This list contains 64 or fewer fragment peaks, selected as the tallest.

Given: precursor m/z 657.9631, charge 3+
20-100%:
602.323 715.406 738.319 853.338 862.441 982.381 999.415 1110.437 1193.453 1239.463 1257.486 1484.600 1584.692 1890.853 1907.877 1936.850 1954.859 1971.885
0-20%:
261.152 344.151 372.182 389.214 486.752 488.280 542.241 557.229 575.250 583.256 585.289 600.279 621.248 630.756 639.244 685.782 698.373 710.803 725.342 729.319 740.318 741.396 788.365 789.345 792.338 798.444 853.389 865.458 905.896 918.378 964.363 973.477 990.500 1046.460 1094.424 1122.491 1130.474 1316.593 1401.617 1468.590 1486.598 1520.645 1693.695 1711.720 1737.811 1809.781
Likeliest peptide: DLYLPLSLDDSDSLGDSM[Oxidation] (60%)
Neutral mass: 1970.867 Da
Fragment matches:
602.323	b5
715.406	b6
1239.463	y12-18
1257.486	y12
1971.885	parent

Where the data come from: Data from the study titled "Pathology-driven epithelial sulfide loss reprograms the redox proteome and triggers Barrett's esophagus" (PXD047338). Sampled organism(s): Homo sapiens. enzyme=trypsin. Instrument for these spectra: timsTOF Pro 2.